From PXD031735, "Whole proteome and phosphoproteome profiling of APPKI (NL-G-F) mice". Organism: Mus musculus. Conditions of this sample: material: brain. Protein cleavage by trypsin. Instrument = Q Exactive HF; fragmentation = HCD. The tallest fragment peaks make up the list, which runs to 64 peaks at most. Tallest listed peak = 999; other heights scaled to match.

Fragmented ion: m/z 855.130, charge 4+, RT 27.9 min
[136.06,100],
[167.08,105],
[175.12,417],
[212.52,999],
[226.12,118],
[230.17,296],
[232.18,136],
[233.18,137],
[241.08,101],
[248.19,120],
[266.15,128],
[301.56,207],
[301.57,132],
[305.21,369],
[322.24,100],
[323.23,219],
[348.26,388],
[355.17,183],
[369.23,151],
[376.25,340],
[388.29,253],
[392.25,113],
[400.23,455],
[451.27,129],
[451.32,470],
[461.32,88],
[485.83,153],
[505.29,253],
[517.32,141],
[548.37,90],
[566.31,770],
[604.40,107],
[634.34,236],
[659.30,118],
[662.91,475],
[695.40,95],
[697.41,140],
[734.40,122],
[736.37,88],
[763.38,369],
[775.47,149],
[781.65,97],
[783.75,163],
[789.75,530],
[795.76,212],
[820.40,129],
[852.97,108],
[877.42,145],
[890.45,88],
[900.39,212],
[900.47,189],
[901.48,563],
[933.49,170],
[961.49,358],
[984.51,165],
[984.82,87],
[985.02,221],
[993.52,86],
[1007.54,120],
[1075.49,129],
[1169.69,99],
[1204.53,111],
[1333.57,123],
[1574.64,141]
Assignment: (tmtpro)-AEEEGGS(ph)EEEGS(ph)DRS(ph)PQESK(tmtpro)K(tmtpro) - probable
Elemental formula: C112[13C]21H219N30[15N]6O61P3
Share of listed intensity explained: 29%
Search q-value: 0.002
Protein's organism: Mus musculus
Measured neutral mass: 3416.491 Da
Interpreted peaks: 305.21 -> whole tag | 348.26 -> a1 | 376.25 -> b1 | 451.32 -> y1 | 485.83 -> y3++ | 505.29 -> b2 | 634.34 -> b3 | 662.91 -> y6++ | 697.41 -> y7-H3PO4++ | 763.38 -> b4 | 775.47 -> y8-H3PO4++ | 820.40 -> b5 | 877.42 -> b6 | 1075.49 -> b8-H3PO4 | 1204.53 -> b9-H3PO4 | 1333.57 -> b10-H3PO4